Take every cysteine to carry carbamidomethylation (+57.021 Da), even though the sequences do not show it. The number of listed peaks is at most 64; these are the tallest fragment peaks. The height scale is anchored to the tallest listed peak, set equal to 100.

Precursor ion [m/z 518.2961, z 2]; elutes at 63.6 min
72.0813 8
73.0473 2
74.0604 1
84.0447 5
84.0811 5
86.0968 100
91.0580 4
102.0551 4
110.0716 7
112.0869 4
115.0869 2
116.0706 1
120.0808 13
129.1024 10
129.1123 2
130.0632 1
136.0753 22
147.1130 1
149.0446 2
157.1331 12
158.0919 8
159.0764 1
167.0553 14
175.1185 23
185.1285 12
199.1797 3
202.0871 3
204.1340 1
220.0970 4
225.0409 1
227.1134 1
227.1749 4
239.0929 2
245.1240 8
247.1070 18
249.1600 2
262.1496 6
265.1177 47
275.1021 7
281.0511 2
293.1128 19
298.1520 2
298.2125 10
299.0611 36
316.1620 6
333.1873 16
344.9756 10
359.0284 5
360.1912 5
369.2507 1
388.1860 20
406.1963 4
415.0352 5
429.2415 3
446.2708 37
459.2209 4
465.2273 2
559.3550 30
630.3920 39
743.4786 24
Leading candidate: EYLAILASR, 99%
PTMs: none | Precursor error: +1.5 ppm | Order not shown by the fragments: E1-Y2
Annotation:
E-H2O immonium	84.0447
L/I immonium	86.0968
a1	102.0551
R-NH3 immonium	112.0869
R immonium	129.1123
Y immonium	136.0753
internal LA-CO	157.1331
y1-NH3	158.0919
internal AS	159.0764
y1	175.1185
internal LA	185.1285
internal IL-CO	199.1797
internal IL	227.1749
y2-NH3	245.1240
y2	262.1496
a2	265.1177
b2-H2O	275.1021
b2	293.1128
internal LAI	298.2125
y3-NH3	316.1620
y3	333.1873
internal AILA	369.2507
b3-H2O	388.1860
b3	406.1963
y4-NH3	429.2415
y4	446.2708
b4-H2O	459.2209
y5	559.3550
y6	630.3920
y7	743.4786

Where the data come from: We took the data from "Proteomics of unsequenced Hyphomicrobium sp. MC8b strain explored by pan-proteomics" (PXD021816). Biological source: Hyphomicrobium sp. MC8b. Conditions of this sample: strain: MC8b; material: cells; medium: mineral minimal medium; time: exponential phase; genome: PRJEB40967. The sample was digested using trypsin. The spectra were recorded on Q Exactive HF.